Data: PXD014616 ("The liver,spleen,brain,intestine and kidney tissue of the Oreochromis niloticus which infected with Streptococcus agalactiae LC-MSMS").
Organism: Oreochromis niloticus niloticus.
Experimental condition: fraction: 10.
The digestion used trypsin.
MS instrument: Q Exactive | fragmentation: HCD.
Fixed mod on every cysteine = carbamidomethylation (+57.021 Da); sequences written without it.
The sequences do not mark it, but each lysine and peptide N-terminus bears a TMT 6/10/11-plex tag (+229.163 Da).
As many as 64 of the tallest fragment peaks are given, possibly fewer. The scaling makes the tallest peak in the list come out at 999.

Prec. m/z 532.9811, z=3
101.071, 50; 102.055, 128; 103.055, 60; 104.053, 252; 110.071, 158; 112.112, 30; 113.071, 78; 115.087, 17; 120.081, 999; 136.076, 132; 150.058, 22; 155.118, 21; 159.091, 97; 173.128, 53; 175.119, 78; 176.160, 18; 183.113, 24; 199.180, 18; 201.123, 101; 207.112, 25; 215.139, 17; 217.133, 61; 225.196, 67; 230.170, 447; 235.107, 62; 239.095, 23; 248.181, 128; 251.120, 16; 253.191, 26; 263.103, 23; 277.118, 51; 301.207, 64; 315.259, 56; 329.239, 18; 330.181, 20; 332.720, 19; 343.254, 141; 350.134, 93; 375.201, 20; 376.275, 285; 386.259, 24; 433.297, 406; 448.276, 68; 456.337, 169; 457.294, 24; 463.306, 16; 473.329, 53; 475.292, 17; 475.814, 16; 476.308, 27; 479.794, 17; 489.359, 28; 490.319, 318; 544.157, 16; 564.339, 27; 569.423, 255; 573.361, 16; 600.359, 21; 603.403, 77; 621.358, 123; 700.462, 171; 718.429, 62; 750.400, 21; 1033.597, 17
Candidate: LILMFEGMGK
P(correct): 99%
Modifications: only the fixed ones | Elemental formula: C68[13C]8H127N13[15N]2O17S2 | Theoretical neutral mass: 1595.9185 Da | Error: +1.9 ppm | Matched intensity: 59% | Backbone bonds with an ion: 9 of 9 | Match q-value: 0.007 | Protein match: Allograft inflammatory factor 1 (AIF1, I3J3U9) | Location: 127-136 | Species: Oreochromis niloticus | Observed mass: 1595.921 Da | Order not fixed by the main ion series: none
Assignments: 376.275 is y1, 433.297 is y2, 564.339 is y3, 621.358 is y4, 750.400 is y5, 343.254 is b1, 456.337 is b2, 569.423 is b3, 700.462 is b4, 1033.597 is b7, 315.259 is a1, 277.118 is int. FE, 102.055 is Imm-E, 104.053 is Imm-M, 120.081 is Imm-F, 230.170 is cleaved tag